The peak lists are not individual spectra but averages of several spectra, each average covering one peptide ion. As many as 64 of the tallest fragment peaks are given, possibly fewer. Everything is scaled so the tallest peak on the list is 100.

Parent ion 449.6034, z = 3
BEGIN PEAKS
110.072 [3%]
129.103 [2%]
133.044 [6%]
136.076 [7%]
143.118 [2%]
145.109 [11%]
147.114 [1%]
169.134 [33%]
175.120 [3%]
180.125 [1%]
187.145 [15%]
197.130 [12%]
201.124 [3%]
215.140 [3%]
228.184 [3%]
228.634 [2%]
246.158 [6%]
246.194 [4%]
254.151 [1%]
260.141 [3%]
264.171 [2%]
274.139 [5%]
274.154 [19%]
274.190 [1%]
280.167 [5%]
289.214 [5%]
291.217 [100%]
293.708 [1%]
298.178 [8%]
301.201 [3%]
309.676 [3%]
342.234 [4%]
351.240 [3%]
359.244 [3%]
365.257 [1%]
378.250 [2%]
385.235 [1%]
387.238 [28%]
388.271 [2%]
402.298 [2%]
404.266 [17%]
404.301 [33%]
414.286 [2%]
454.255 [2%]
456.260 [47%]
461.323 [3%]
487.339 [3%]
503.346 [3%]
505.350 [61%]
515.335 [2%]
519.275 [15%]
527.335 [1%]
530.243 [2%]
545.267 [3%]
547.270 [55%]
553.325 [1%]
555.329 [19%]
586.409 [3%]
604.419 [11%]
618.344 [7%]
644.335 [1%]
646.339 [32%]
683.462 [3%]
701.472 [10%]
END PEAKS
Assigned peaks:
  133.044 imm(C(cam))
  145.109 whole tag
  169.134 int(VP-CO)
  187.145 int(TI-CO)
  197.130 int(VP)
  201.124 int(VT)
  215.140 int(TI)
  246.158 a1
  274.154 b1
  274.190 y1-NH3
  280.167 int(PVT-H2O)
  291.217 y1
  293.708 y4-H2O²⁺
  298.178 int(PVT)
  342.234 y5-H2O²⁺
  351.240 y5²⁺
  359.244 a2
  387.238 b2
  404.301 y2
  487.339 y3-H2O
  505.350 y3
  519.275 a3
  547.270 b3
  586.409 y4-H2O
  604.419 y4
  618.344 a4
  646.339 b4
  683.462 y5-H2O
  701.472 y5
Putative peptide: [+144.1021]-ELC[+57.0215]VPVTIK[+144.1021]
Estimated confidence: 0.99
Formula: C55[13C]6H107N13[15N]2O16S; Monoisotopic mass: 1345.7883 Da; Share of listed intensity explained: 75%; Cleavages seen: 8 of 8

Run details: Sample origin: Plasmodium falciparum. Precursors were fragmented using HCD.